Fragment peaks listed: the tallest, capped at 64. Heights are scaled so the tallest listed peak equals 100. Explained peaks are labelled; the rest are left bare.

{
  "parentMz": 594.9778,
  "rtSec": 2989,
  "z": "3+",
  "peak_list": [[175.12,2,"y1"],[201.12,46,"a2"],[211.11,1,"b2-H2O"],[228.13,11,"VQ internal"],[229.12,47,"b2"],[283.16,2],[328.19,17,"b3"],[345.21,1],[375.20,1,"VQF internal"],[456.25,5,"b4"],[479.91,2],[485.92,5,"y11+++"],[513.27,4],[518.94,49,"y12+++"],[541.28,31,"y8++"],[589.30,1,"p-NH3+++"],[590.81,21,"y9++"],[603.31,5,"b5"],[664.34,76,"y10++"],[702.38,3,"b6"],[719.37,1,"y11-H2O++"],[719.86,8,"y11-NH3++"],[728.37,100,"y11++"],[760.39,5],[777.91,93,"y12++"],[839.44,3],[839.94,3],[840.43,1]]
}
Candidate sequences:
1. DIVQFVPFRDYIDR [90%]
Modified residues: none
Molecular formula: C83H123N21O23
Theoretical neutral mass: 1781.9101 Da
Mass error: +0.8 ppm
Matched intensity: 96%
Observed mass: 1781.912 Da
Stretches of unproven order: D1-I2, P7-D13

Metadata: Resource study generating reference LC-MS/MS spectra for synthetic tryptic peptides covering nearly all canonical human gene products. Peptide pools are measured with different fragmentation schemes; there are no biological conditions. Conditions of this sample: run type: standard. Fragmentation mode: HCD. The sample consists of synthetic peptides.